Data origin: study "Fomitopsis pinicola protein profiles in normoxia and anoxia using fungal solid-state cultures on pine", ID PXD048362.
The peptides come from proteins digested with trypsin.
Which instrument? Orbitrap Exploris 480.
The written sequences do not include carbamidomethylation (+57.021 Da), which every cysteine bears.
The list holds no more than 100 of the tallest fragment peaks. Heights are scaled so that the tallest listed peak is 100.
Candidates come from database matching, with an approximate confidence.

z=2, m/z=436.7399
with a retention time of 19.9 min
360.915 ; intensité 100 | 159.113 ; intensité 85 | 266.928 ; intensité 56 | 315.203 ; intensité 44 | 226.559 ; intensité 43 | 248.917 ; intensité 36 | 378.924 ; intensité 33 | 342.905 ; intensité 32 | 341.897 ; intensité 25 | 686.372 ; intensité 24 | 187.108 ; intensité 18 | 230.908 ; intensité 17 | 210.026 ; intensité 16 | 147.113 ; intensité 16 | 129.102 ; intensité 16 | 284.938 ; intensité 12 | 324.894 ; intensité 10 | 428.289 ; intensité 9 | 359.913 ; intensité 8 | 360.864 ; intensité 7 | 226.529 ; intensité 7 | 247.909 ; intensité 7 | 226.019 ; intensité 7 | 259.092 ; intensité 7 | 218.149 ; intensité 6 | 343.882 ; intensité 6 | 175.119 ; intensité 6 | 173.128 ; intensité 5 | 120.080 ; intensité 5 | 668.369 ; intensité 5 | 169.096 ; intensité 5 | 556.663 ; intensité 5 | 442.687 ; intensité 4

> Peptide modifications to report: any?
No, none.

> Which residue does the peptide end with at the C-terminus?
Lysine (K)

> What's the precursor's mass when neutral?
A neutral mass of 871.465 Da follows from (m/z − 1.00728) × 2.

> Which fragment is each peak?
147.11 = y1 +K | 218.15 = y2 +A | 315.20 = y3 +P | 428.29 = y4 +L | 686.37 = y6 +EE | 187.11 = b2 +SV | 129.10 = y1-H2O | 668.37 = y6-H2O | 169.10 = b2-H2O | 159.11 = a2

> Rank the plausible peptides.
SVEELPAK (99%)

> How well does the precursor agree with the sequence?
Computed m/z 436.7398, giving +0.2 ppm error.

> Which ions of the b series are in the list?
b2.

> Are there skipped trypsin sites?
Zero.